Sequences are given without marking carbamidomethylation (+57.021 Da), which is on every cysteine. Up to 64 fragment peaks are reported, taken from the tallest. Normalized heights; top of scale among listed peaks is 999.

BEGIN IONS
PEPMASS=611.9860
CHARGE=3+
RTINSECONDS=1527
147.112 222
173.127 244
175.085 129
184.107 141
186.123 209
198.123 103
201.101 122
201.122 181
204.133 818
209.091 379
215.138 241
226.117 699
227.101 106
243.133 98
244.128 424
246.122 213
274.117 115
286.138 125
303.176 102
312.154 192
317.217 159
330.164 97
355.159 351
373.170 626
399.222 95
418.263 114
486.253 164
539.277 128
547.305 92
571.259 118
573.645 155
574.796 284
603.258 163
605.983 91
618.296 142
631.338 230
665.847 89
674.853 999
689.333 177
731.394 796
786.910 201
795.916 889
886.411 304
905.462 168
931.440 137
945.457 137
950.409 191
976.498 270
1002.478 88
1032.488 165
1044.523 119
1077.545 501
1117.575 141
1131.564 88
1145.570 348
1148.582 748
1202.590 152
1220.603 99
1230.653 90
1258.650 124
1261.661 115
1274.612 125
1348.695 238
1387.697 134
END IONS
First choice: DKEISIATASRDETIGK
Assignment confidence: 0.99
PTMs: none
Chemical formula: C76H132N22O30
Theoretical neutral mass: 1832.9480 Da
Error: -6.4 ppm
Bond coverage: 14 of 16
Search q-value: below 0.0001
Protein match: Band 7 protein (Fjoh_0860, A5FLN0)
Protein's organism: Flavobacterium johnsoniae
Order not shown by the fragments: S10-D12
Peak labels: y1 +K 147.112, y2 +G 204.133, y3 +I 317.217, y4 +T 418.263, y5 +E 547.305, y8 +SRD 905.462, y9 +A 976.498, y10 +T 1077.545, y10²⁺ 539.277, y11 +A 1148.582, y11²⁺ 574.796, y12 +I 1261.661, y12²⁺ 631.338, y13 +S 1348.695, y13²⁺ 674.853, y14²⁺ +I 731.394, y15²⁺ +E 795.916, y16³⁺ +K 573.645, b2 +DK 244.128, b3 +E 373.170, b4 +I 486.253, y2-H2O 186.123, y4-NH3²⁺ 201.122, y11-NH3 1131.564, y13-H2O²⁺ 665.847, y15-H2O²⁺ 786.910, b2-H2O 226.117, b2-NH3 227.101, b3-H2O 355.159, precursor-H2O³⁺ 605.983, int(TI) 215.138, int(EI) 243.133, int(EIS-H2O) 312.154, int(EIS) 330.164

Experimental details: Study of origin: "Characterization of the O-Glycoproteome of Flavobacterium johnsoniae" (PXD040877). The sample comes from Flavobacterium johnsoniae UW101. Sample conditions: strain: UW101; material: soluble fraction; extract: SDS-PAGE gel bands, trypsin digest. The digest was prepared with trypsin. Run on Orbitrap Fusion Lumos.